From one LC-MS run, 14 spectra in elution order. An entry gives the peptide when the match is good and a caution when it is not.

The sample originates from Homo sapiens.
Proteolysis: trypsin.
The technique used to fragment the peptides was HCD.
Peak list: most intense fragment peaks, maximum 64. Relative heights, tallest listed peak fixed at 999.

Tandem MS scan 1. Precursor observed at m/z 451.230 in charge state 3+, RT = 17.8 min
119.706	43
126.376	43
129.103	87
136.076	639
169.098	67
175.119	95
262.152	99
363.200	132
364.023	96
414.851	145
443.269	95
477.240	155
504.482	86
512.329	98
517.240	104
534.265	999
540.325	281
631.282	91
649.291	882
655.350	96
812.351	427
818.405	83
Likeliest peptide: RKSPAYDGNTSR
Chance of being right: 99%
Explained intensity: 86%
Identified fragments: 136.076 (imm Y), 169.098 (int PA), 175.119 (y1), 262.152 (y2), 363.200 (y3), 477.240 (y4), 512.329 (a5), 517.240 (y5-NH3), 534.265 (y5), 540.325 (b5), 631.282 (y6-H2O), 649.291 (y6), 812.351 (y7), 818.405 (b7)

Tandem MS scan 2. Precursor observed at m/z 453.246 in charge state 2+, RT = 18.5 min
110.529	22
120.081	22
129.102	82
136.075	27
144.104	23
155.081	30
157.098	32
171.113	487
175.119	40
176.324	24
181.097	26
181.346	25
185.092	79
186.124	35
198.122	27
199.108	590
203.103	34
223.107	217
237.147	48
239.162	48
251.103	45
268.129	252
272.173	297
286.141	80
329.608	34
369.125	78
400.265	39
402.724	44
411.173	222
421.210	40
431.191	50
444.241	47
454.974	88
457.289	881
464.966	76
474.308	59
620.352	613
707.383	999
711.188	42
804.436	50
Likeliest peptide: TPSYGKPR
Chance of being right: 99%
Explained intensity: 83%
Identified fragments: 136.075 (imm Y), 157.098 (int PS-CO), 171.113 (a2), 175.119 (y1), 181.097 (b2-H2O), 185.092 (int PS), 186.124 (int GK), 199.108 (b2), 223.107 (int SY-CO), 251.103 (int SY), 268.129 (b3-H2O), 272.173 (y2), 286.141 (b3), 400.265 (y3), 402.724 (y7^2+), 431.191 (b4-H2O), 444.241 (parent-H2O^2+), 457.289 (y4), 620.352 (y5), 707.383 (y6), 804.436 (y7)

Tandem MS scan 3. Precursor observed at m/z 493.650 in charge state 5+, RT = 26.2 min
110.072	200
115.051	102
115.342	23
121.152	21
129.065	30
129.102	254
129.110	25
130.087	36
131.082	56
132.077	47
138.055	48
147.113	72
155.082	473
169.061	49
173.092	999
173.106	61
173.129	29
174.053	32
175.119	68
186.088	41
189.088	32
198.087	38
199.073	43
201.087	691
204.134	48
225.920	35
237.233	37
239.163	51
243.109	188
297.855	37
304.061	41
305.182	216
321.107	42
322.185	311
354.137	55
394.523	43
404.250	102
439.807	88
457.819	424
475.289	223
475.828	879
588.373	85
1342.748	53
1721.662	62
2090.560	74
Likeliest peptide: AEGGQSAAAHSAHTVKQEDIAVTGK as its M+1 isotope
Chance of being right: 80%
Identified fragments: 110.072 (imm H), 115.051 (int GG), 129.102 (y1-H2O), 130.087 (y1-NH3), 147.113 (y1), 173.092 (a2), 186.088 (int GQ), 201.087 (b2), 204.134 (y2), 243.109 (int GGQ), 305.182 (y3), 404.250 (y4), 475.289 (y5), 588.373 (y6)

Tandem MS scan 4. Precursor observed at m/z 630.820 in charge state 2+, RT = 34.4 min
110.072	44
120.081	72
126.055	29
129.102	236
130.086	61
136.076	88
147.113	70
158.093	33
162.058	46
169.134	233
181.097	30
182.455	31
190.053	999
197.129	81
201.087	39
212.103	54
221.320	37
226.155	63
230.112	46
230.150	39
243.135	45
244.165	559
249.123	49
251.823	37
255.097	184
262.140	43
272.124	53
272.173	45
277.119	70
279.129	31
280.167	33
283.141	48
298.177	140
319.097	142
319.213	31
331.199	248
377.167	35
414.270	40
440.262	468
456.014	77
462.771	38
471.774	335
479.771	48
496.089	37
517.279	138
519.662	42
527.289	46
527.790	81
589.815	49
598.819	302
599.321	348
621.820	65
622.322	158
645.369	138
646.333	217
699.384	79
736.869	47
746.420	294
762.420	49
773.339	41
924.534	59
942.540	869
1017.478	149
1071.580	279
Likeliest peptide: [+42.0106]-M[+15.9949]EPVTKWSPK
Chance of being right: 99%
Explained intensity: 73%
Identified fragments: 129.102 (y1-H2O), 130.086 (y1-NH3), 147.113 (y1), 162.058 (a1), 169.134 (int PV-CO), 190.053 (b1), 197.129 (int PV), 226.155 (y2-H2O), 230.150 (int TK), 244.165 (y2), 255.097 (b2-CH4SO), 280.167 (int PVT-H2O), 298.177 (int PVT), 319.097 (b2), 331.199 (y3), 462.771 (y8-H2O^2+), 471.774 (y8^2+), 517.279 (y4), 527.289 (y9-H2O^2+), 598.819 (parent-CH4SO^2+), 599.321 (parent-CH4SO^2+ isotope), 621.820 (parent-H2O^2+), 645.369 (y5), 699.384 (int PVTKWS), 746.420 (y6), 924.534 (y8-H2O), 942.540 (y8), 1017.478 (b8), 1071.580 (y9)

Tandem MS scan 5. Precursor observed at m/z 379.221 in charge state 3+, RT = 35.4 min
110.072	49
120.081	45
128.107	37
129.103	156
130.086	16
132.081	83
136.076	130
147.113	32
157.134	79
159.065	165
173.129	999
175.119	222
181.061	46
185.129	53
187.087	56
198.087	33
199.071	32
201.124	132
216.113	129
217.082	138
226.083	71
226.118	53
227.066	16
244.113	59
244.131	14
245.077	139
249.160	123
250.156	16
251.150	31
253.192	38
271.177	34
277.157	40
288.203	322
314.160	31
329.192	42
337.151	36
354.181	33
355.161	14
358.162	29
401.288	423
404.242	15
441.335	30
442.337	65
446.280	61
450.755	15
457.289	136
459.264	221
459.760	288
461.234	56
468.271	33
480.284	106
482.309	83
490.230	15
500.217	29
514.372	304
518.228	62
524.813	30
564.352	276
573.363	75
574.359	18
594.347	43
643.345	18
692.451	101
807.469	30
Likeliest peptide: SLQDKYLLR
Chance of being right: 99%
Explained intensity: 54%
Identified fragments: 136.076 (imm Y), 173.129 (a2), 175.119 (y1), 201.124 (b2), 244.131 (int DK), 249.160 (int YL-CO), 271.177 (y2-NH3), 277.157 (int YL), 288.203 (y2), 401.288 (y3), 404.242 (y6^2+), 459.264 (y7-H2O^2+), 459.760 (y7-NH3^2+), 468.271 (y7^2+), 524.813 (y8^2+), 564.352 (y4), 692.451 (y5), 807.469 (y6)

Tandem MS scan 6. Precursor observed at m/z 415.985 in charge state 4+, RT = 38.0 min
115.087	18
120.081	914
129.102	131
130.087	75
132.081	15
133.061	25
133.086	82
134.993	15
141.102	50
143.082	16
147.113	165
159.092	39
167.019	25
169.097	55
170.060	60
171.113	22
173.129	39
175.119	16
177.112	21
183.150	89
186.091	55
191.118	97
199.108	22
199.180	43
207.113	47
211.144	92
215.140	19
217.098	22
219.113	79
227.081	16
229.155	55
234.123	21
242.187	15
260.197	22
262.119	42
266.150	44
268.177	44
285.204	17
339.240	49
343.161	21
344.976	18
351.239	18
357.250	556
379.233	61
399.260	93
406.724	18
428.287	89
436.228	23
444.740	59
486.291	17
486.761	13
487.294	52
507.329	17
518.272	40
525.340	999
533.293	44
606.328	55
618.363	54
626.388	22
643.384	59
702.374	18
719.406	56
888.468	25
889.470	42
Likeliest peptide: KRPTGSFNFTPAPLK
Chance of being right: 99%
Explained intensity: 73%
Identified fragments: 120.081 (imm F), 129.102 (y1-H2O), 130.087 (y1-NH3), 141.102 (int PA-CO), 147.113 (y1), 169.097 (int PA), 171.113 (int PT-CO), 183.150 (int PL-CO), 199.108 (int PT), 211.144 (int PL), 234.123 (int FN-CO), 242.187 (y2-H2O), 260.197 (y2), 262.119 (int FN), 266.150 (int PAP), 268.177 (b2-NH3), 285.204 (b2), 339.240 (y3-H2O), 343.161 (int PTGS), 357.250 (y3), 379.233 (int PAPL), 428.287 (y4), 436.228 (b8-NH3^2+), 444.740 (b8^2+), 518.272 (b9^2+), 525.340 (y5), 626.388 (y6), 888.468 (b8)

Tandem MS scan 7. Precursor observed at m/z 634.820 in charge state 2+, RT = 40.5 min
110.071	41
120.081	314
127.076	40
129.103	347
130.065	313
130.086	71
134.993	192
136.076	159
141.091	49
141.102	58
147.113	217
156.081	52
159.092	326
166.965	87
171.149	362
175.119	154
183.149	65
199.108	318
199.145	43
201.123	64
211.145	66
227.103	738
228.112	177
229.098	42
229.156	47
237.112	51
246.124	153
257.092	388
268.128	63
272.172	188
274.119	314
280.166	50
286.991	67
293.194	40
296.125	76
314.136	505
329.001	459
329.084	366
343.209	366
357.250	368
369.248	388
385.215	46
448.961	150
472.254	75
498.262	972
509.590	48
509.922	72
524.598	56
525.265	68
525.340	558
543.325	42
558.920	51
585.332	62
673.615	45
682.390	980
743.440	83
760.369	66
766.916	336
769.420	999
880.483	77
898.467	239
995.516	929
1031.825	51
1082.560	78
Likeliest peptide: WSPESPLQ[+0.9840]APR
Chance of being right: 99%
Explained intensity: 54%
Identified fragments: 159.092 (imm W), 175.119 (y1), 183.149 (int PL-CO), 199.108 (int PE-CO), 211.145 (int PL), 227.103 (int PE), 246.124 (a2), 272.172 (y2), 274.119 (b2), 296.125 (int SPE-H2O), 314.136 (int SPE), 343.209 (y3), 385.215 (y7^2+), 472.254 (y4), 498.262 (y9^2+), 585.332 (y5), 682.390 (y6), 769.420 (y7), 898.467 (y8), 995.516 (y9), 1082.560 (y10)

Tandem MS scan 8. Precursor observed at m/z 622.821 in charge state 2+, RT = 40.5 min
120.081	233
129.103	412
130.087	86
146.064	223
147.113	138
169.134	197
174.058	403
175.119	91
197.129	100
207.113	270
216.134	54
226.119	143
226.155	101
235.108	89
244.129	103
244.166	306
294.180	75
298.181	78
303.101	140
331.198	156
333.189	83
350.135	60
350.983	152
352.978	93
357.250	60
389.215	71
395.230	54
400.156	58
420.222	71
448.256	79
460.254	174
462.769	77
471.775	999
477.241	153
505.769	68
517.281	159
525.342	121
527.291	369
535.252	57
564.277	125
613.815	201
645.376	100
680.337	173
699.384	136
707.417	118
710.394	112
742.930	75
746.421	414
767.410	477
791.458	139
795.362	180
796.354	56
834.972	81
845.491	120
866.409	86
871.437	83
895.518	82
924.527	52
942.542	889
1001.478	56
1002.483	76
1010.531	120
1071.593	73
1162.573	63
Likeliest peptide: [+42.0106]-MEPVTKWSPK
Chance of being right: 99%
Explained intensity: 57%
Identified fragments: 129.103 (y1-H2O), 130.087 (y1-NH3), 146.064 (a1), 147.113 (y1), 169.134 (int PV-CO), 174.058 (b1), 197.129 (int PV), 226.155 (y2-H2O), 244.166 (y2), 303.101 (b2), 331.198 (y3), 400.156 (b3), 462.769 (y8-H2O^2+), 471.775 (y8^2+), 517.281 (y4), 527.291 (y9-H2O^2+), 613.815 (parent-H2O^2+), 645.376 (y5), 699.384 (int PVTKWS), 746.421 (y6), 845.491 (y7), 924.527 (y8-H2O), 942.542 (y8), 1001.478 (b8), 1071.593 (y9)

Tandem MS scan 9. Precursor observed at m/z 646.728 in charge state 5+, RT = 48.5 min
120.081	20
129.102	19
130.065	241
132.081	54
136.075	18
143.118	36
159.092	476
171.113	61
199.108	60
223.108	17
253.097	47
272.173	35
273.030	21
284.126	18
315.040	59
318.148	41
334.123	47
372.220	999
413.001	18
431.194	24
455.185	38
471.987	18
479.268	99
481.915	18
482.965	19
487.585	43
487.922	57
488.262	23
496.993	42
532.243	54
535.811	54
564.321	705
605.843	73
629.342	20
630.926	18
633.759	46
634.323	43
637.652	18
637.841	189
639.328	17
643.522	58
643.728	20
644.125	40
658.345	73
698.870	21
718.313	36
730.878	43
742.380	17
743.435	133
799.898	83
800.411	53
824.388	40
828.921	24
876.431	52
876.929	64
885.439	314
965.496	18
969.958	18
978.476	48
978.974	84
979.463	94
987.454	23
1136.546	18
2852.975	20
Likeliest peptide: TPSYGKPRPLSMPADGNWM[+15.9949]GIVDPFARPR
Chance of being right: 90%
Explained intensity: 75%
Identified fragments: 120.081 (imm F), 136.075 (imm Y), 159.092 (imm W), 171.113 (a2), 199.108 (b2), 272.173 (y2), 284.126 (int PAD), 318.148 (int M[+15.9949]GI), 334.123 (int WM[+15.9949]), 372.220 (y6^2+), 431.194 (b4-H2O), 479.268 (y8^2+), 487.585 (y12^3+), 487.922 (y12^3+ isotope), 535.811 (y9^2+), 564.321 (y10^2+), 605.843 (y11-CH4SO^2+), 634.323 (b6), 637.841 (y11^2+), 658.345 (b12^2+), 730.878 (y12^2+), 743.435 (y6), 799.898 (b15^2+), 876.431 (b17-H2O^2+), 876.929 (b17-NH3^2+), 885.439 (b17^2+), 969.958 (b18-NH3^2+), 978.476 (b18^2+), 978.974 (b18^2+ isotope)

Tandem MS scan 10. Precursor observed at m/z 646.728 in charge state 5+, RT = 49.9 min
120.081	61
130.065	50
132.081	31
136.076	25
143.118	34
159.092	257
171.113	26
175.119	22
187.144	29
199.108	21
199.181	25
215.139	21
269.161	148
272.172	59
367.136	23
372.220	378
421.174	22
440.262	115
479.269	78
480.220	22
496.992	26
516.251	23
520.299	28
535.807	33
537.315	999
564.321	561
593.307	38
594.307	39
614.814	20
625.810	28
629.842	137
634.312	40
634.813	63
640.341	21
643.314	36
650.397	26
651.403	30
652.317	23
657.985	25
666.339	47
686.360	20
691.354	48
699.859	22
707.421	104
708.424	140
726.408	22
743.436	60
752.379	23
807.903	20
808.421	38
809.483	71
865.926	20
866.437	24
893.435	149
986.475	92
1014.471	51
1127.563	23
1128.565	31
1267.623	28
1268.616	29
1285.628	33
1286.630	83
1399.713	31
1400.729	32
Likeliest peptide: TPSYGKPRPLSM[+15.9949]PADGNWMGIVDPFARPR
Chance of being right: 90%
Explained intensity: 44%
Identified fragments: 120.081 (imm F), 136.076 (imm Y), 159.092 (imm W), 171.113 (a2), 175.119 (y1), 199.108 (b2), 272.172 (y2), 372.220 (y6^2+), 479.269 (y8^2+), 535.807 (y9^2+), 564.321 (y10^2+), 629.842 (y11^2+), 657.985 (b18^3+), 666.339 (b12^2+), 726.408 (y6-NH3), 743.436 (y6), 807.903 (b15^2+), 808.421 (y14^2+), 865.926 (y15^2+), 893.435 (b17^2+), 986.475 (b18^2+)

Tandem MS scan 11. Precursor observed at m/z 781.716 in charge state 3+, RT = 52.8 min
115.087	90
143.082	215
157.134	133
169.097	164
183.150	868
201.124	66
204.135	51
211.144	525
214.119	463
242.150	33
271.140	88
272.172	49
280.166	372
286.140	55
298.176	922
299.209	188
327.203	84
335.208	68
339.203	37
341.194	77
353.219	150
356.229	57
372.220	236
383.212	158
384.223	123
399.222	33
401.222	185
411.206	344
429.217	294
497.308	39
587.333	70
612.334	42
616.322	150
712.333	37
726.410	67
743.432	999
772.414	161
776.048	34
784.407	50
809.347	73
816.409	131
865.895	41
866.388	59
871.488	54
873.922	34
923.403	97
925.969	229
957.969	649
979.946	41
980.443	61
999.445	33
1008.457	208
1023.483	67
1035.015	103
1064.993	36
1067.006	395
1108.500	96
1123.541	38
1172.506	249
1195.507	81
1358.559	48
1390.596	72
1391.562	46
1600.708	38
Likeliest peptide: PLSMPADGNWM[+15.9949]GIVDPFARPR
Chance of being right: 90%
Explained intensity: 63%
Identified fragments: 169.097 (int PA), 183.150 (a2), 201.124 (int LS), 211.144 (b2), 272.172 (y2), 280.166 (b3-H2O), 298.176 (b3), 372.220 (y6^2+), 401.222 (a4), 411.206 (b4-H2O), 429.217 (b4), 712.333 (b7), 726.410 (y6-NH3), 743.432 (y6), 776.048 (parent-NH3^3+), 784.407 (y14-CH4SO^2+), 816.409 (y14^2+), 873.922 (y15^2+), 925.969 (y17-CH4SO^2+), 957.969 (y17^2+), 1023.483 (y18^2+), 1067.006 (y19^2+), 1123.541 (y20^2+), 1600.708 (b15)

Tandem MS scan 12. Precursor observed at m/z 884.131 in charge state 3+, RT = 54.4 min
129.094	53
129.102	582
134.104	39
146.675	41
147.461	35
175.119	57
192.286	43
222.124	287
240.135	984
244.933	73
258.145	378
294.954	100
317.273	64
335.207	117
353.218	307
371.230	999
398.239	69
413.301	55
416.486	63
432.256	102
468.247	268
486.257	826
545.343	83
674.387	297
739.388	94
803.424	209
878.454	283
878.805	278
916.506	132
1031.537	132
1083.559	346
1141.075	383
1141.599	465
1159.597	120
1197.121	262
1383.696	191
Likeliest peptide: EKIN[+0.9840]GEQLLQISHQDLEELGVTR
Chance of being right: 75%
Lower-ranked matches: EKINGEQ[+0.9840]LLQISHQDLEELGVTR 10%; EKINGEQLLQ[+0.9840]ISHQDLEELGVTR 10%
Identified fragments (top candidate): 175.119 (y1), 240.135 (b2-H2O), 258.145 (b2), 353.218 (b3-H2O), 371.230 (b3), 432.256 (y4), 468.247 (b4-H2O), 486.257 (b4), 545.343 (y5), 674.387 (y6), 803.424 (y7), 878.454 (parent-NH3^3+), 916.506 (y8), 1031.537 (y9), 1159.597 (y10), 1197.121 (y21^2+), 1383.696 (y12)

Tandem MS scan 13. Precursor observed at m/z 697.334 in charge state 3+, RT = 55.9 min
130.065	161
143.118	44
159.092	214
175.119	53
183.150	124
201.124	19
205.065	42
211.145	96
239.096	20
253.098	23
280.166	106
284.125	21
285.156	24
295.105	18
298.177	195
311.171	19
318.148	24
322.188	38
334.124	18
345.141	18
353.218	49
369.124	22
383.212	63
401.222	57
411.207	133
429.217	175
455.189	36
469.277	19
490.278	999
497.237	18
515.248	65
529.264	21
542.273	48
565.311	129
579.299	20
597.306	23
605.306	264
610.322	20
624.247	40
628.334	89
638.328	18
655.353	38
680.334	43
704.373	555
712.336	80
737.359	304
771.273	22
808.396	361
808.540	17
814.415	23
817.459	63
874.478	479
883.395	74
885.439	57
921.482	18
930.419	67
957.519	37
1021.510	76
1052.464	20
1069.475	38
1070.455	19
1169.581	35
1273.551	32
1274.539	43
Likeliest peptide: PLSMPADGNWM[+15.9949]GIVDPFAR
Chance of being right: 99%
Explained intensity: 66%
Identified fragments: 159.092 (imm W), 175.119 (y1), 183.150 (a2), 201.124 (int LS), 205.065 (int M[+15.9949]G), 211.145 (b2), 280.166 (b3-H2O), 284.125 (int PAD), 298.177 (b3), 318.148 (int M[+15.9949]GI), 334.124 (int WM[+15.9949]), 401.222 (a4), 411.207 (b4-H2O), 429.217 (b4), 455.189 (int PADGN), 490.278 (y4), 579.299 (b6-H2O), 597.306 (b6), 605.306 (y5), 704.373 (y6), 712.336 (b7), 817.459 (y7), 874.478 (y8), 883.395 (b9), 957.519 (y9-CH4SO), 1021.510 (y9), 1069.475 (b10)

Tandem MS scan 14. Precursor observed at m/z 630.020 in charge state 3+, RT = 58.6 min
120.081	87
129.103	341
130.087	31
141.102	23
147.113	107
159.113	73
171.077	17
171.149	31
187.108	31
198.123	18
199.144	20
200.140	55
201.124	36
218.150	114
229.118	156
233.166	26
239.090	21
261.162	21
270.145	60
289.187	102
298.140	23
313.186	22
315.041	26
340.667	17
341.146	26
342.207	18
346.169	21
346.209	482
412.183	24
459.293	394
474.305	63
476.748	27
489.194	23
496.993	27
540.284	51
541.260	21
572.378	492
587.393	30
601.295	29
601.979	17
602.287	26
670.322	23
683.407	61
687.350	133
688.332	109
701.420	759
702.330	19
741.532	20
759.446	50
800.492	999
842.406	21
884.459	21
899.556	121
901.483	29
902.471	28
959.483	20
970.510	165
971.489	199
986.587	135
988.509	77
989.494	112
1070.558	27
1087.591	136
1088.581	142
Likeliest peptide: KAPN[+0.9840]EFLTSVVELIGAAK
Chance of being right: 99%
Explained intensity: 80%
Identified fragments: 120.081 (imm F), 129.103 (y1-H2O), 130.087 (y1-NH3), 147.113 (y1), 159.113 (int SV-CO), 171.149 (int VV-CO), 187.108 (int SV), 199.144 (int VV), 200.140 (b2), 201.124 (y2-NH3), 218.150 (y2), 229.118 (int VE), 233.166 (int FL-CO), 261.162 (int FL), 289.187 (y3), 313.186 (int IGAA), 342.207 (y7-H2O^2+), 346.209 (y4), 459.293 (y5), 541.260 (b5), 572.378 (y6), 602.287 (int PN[+0.9840]EFL), 670.322 (b6-H2O), 683.407 (y7-H2O), 688.332 (b6), 701.420 (y7), 800.492 (y8), 884.459 (b8-H2O), 899.556 (y9), 902.471 (b8), 971.489 (b9-H2O), 986.587 (y10), 989.494 (b9), 1070.558 (b10-H2O)